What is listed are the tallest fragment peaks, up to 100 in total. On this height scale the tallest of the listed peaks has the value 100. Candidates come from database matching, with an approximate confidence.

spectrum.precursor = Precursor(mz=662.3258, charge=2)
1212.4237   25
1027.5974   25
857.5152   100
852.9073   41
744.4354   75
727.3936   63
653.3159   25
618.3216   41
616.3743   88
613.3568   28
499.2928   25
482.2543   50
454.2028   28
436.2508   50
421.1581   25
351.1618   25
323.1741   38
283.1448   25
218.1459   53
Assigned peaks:
218.1459,y2
616.3743,y6
744.4354,y7
857.5152,y8
1027.5974,y10
727.3936,y7-NH3
482.2543,b5-H3PO4
613.3568,parent-H3PO4²⁺
653.3159,parent-H2O²⁺
Proposed peptide: ES(+79.97)GIIQGDLIAK (90%)
Error: -8.5 ppm; Backbone bonds with an ion: 5 of 11; Protein: D-galactose/methyl-galactoside binding periplasmic protein MglB (mglB, P0AEE5); Taxon: Escherichia coli; Precursor neutral mass: 1322.637 Da; Residues whose order the peaks leave open: E1-S2, G3-I4, G7-I10, A11-K12

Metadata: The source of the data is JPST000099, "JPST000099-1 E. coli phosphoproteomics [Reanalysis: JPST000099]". The sample comes from Escherichia coli. Sample conditions: extract: phosphopeptide enrichment. The enzyme used for digestion was trypsin. Instrument used: TripleTOF 5600.